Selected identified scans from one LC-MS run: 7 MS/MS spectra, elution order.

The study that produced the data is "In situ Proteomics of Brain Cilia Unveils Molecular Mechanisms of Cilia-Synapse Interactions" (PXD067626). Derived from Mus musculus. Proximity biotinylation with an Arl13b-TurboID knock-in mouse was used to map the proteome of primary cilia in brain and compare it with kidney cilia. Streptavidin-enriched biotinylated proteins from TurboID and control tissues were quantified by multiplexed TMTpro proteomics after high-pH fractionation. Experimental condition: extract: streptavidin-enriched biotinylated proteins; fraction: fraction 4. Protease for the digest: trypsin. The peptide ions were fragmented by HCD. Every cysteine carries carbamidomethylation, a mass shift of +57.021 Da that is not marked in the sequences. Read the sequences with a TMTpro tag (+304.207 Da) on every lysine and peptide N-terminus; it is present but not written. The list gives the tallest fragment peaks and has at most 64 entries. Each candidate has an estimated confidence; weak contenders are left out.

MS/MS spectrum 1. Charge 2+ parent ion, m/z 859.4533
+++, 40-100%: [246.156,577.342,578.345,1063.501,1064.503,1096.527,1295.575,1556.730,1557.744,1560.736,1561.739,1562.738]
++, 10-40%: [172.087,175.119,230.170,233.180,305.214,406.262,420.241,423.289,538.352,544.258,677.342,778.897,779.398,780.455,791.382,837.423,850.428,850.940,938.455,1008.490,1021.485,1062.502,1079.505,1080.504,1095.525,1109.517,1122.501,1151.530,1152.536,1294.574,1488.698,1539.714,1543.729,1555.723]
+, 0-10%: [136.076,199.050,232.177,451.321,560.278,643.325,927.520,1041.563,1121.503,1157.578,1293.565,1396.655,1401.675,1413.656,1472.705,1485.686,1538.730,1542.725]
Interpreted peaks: 305.214 -> whole tag; 420.241 -> b1; 451.321 -> y1; 538.352 -> y2; 677.342 -> b3; 780.455 -> y5; 791.382 -> b4; 850.940 -> p-NH3^2; 927.520 -> y6; 938.455 -> b5; 1041.563 -> y7; 1109.517 -> b7
Matches:
1. DQENFGNASK: 90%
Elemental formula: C61[13C]14H118N16[15N]4O25
Share of listed intensity explained: 10%
Order not fixed by the main ion series: Q2-E3, G6-N7

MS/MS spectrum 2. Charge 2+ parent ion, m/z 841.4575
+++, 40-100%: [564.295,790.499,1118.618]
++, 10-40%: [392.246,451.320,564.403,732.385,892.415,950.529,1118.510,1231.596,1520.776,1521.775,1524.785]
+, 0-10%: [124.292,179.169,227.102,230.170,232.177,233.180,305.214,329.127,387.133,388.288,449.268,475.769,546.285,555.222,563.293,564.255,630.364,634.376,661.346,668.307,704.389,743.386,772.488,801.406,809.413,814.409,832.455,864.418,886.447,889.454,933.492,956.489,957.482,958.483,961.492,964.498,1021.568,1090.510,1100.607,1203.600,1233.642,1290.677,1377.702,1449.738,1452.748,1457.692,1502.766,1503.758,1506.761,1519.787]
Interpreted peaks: 227.102 -> internal PE; 305.214 -> whole tag; 329.127 -> internal PAC; 387.133 -> internal CPE; 392.246 -> b1; 449.268 -> b2; 451.320 -> y1; 475.769 -> y5^2; 546.285 -> b3-H2O; 555.222 -> internal PACPE; 564.295 -> b3; 564.403 -> y2; 661.346 -> b4; 668.307 -> internal PACPEI; 704.389 -> a5; 732.385 -> b5; 772.488 -> y4-H2O; 790.499 -> y4; 832.455 -> p-H2O^2; 864.418 -> a6; 892.415 -> b6; 950.529 -> y5; 1021.568 -> y6; 1090.510 -> a8; 1100.607 -> y7-H2O; 1118.510 -> b8; 1118.618 -> y7; 1203.600 -> a9; 1231.596 -> b9; 1233.642 -> y8; 1290.677 -> y9
Matches:
1. SGDPACPEIK: 99%
Elemental formula: C60[13C]14H122N14[15N]4O23S
Share of listed intensity explained: 72%
Order not fixed by the main ion series: P7-E8

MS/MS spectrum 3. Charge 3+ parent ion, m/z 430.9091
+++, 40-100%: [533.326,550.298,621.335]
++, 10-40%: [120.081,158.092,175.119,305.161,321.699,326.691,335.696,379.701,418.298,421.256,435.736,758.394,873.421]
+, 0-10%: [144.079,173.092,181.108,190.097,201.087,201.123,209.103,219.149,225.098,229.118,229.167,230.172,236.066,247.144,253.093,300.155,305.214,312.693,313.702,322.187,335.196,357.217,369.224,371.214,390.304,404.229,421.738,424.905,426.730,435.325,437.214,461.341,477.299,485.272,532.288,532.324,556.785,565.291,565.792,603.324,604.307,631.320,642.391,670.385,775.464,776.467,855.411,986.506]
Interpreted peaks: 120.081 -> immonium F; 158.092 -> y1-NH3; 173.092 -> internal AE-CO; 175.119 -> y1; 181.108 -> internal HA-CO; 201.087 -> internal AE; 201.123 -> internal EV-CO; 209.103 -> internal HA; 219.149 -> internal VF-CO; 225.098 -> internal DH-CO; 229.118 -> internal EV; 247.144 -> internal VF; 253.093 -> internal DH; 300.155 -> internal AEV; 305.161 -> y2-NH3; 305.214 -> whole tag; 322.187 -> y2; 326.691 -> b3-H2O^2; 335.696 -> b3^2; 371.214 -> b4^2; 379.701 -> y6^2; 390.304 -> a1; 404.229 -> y3-NH3; 418.298 -> b1; 421.256 -> y3; 424.905 -> p-H2O^3; 426.730 -> b5-H2O^2; 435.736 -> b5^2; 437.214 -> y7^2; 485.272 -> b6^2; 532.288 -> y4-H2O; 533.326 -> b2; 550.298 -> y4; 603.324 -> y5-H2O; 604.307 -> y5-NH3; 621.335 -> y5; 642.391 -> a3; 670.385 -> b3; 758.394 -> y6; 855.411 -> y7-H2O; 873.421 -> y7
Matches:
1. LDHAEVFR: 99%
Elemental formula: C52[13C]7H92N14[15N]2O16
Share of listed intensity explained: 87%
Order not fixed by the main ion series: none

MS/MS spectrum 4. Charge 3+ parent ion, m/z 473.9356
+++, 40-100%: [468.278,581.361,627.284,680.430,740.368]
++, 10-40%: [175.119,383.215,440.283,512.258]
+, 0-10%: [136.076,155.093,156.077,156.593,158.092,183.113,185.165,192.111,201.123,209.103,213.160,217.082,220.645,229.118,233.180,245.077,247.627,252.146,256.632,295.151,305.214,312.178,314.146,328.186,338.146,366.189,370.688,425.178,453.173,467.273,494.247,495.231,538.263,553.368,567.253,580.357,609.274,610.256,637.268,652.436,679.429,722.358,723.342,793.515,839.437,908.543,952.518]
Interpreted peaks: 136.076 -> immonium Y; 156.593 -> y2^2; 158.092 -> y1-NH3; 175.119 -> y1; 185.165 -> internal LV-CO; 192.111 -> y3^2; 201.123 -> internal ID-CO; 209.103 -> internal AH; 213.160 -> internal LV; 217.082 -> internal DE-CO; 229.118 -> internal ID; 245.077 -> internal DE; 247.627 -> y4-H2O^2; 256.632 -> y4^2; 295.151 -> y2-NH3; 305.214 -> whole tag; 312.178 -> y2; 314.146 -> y5^2; 328.186 -> internal VID; 338.146 -> internal EAH; 366.189 -> y3-NH3; 370.688 -> y6^2; 383.215 -> y3; 440.283 -> a1; 453.173 -> internal DEAH; 468.278 -> b1; 494.247 -> y4-H2O; 495.231 -> y4-NH3; 512.258 -> y4; 553.368 -> a2; 581.361 -> b2; 609.274 -> y5-H2O; 610.256 -> y5-NH3; 627.284 -> y5; 652.436 -> a3; 680.430 -> b3; 722.358 -> y6-H2O; 723.342 -> y6-NH3; 740.368 -> y6; 793.515 -> b4; 839.437 -> y7; 908.543 -> b5; 952.518 -> y8
Matches:
1. YLVIDEAHR: 99%
Elemental formula: C58[13C]7H103N15[15N]2O18
Share of listed intensity explained: 96%
Order not fixed by the main ion series: none

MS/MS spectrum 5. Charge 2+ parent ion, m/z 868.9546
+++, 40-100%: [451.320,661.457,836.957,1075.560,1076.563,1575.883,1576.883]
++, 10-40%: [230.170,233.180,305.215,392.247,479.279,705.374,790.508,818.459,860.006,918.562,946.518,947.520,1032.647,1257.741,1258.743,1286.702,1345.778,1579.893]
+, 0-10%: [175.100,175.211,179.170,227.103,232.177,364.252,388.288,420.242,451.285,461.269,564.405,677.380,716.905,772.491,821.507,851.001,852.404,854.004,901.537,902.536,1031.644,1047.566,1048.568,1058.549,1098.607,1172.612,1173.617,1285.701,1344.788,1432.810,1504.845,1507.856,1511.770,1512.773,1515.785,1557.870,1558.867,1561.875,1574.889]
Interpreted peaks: 305.215 -> whole tag; 392.247 -> a1; 420.242 -> b1; 451.320 -> y1; 564.405 -> y2; 821.507 -> y4; 836.957 -> p-CH4SO^2; 852.404 -> b5-CH4SO
Matches:
1. DM(ox)FSDEQLK: 90%
Elemental formula: C63[13C]14H123N13[15N]4O25S
Share of listed intensity explained: 15%
Order not fixed by the main ion series: M2-D5, E6-Q7

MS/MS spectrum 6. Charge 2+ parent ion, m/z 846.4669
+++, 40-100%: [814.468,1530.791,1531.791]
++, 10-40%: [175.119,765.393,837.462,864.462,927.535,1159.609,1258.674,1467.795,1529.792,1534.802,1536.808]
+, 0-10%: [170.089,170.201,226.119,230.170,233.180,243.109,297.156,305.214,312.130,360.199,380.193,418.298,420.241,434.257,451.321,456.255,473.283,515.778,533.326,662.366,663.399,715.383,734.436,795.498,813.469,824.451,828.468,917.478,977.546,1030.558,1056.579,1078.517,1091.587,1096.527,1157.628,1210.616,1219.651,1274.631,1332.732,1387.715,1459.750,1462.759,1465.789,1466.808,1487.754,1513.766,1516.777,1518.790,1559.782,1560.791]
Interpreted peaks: 175.119 -> y1; 305.214 -> whole tag; 360.199 -> y3; 434.257 -> b1; 456.255 -> y4-NH3; 473.283 -> y4; 715.383 -> y6; 765.393 -> b4; 828.468 -> y7; 837.462 -> p-H2O^2; 864.462 -> b5; 927.535 -> y8; 977.546 -> b6; 1056.579 -> y9; 1091.587 -> b7; 1157.628 -> y10; 1219.651 -> b8; 1258.674 -> y11; 1332.732 -> b9
Matches:
1. ETTEVINQLQGR: 99%
Elemental formula: C65[13C]7H123N19[15N]2O25
Share of listed intensity explained: 22%
Order not fixed by the main ion series: Q10-G11
Probably co-isolated: LDELNQTGQTLR (2+), giving 533.326 -> b2; 662.366 -> b3; 917.478 -> y8; 1030.558 -> y9; 1159.609 -> y10; 1274.631 -> y11

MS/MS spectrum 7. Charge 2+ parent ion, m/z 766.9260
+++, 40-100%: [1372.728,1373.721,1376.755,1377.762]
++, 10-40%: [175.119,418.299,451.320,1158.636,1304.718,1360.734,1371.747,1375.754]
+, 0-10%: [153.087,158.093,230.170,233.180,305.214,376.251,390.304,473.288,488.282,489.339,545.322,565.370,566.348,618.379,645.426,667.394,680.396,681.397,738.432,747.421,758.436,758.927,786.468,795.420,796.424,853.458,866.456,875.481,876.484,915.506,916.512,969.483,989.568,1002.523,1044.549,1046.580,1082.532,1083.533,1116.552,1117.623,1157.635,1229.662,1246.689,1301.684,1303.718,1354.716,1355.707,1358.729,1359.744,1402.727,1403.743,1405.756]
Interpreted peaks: 305.214 -> whole tag; 390.304 -> a1; 418.299 -> b1; 451.320 -> y1; 565.370 -> b2; 566.348 -> y2; 667.394 -> y3; 680.396 -> b3; 738.432 -> y4; 795.420 -> b4; 853.458 -> y5; 866.456 -> b5; 1082.532 -> b7
Matches:
1. LFDDATDK: 90%
Elemental formula: C56[13C]14H111N11[15N]4O22
Share of listed intensity explained: 11%
Order not fixed by the main ion series: none